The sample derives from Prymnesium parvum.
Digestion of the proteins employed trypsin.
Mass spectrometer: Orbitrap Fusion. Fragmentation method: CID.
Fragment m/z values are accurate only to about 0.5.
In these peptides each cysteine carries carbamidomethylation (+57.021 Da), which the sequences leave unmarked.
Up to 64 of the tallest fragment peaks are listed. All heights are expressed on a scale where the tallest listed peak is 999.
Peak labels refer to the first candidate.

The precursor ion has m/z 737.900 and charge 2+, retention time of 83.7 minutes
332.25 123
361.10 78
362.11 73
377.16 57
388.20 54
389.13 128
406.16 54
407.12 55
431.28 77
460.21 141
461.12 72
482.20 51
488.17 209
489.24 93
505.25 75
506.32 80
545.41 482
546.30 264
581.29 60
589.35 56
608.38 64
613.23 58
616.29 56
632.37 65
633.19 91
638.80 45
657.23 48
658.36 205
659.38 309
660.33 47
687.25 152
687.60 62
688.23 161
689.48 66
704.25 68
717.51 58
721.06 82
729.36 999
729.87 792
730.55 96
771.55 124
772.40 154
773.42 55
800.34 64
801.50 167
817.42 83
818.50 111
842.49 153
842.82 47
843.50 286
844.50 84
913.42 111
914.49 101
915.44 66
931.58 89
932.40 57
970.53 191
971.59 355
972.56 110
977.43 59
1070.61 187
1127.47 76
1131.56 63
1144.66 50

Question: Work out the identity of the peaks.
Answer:
ion	m/z
y3	332.25
y4	431.28
y5	545.41
y6	658.36
y7	771.55
y8	842.49
y9	970.53
b4	406.16
b5	505.25
b6	633.19
b7	704.25
b8	817.42
b4-H2O	388.20
b4-NH3	389.13
b5-NH3	488.17
b6-NH3	616.29
b7-NH3	687.25
b8-NH3	800.34
b9-NH3	913.42
prec-NH3++	729.87
b5-NH3 isotope	489.24

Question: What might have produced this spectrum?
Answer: QGGYVQALINVNAK
Conf.: 0.99
Runners-up: -

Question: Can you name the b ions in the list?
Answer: b4, b5, b6, b7 and b8.

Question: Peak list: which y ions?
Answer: y3, y4, y5, y6, y7, y8 and y9.

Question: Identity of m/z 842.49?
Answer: m/z 842.49: y8, the last 8 residues (ALINVNAK), charge 1+.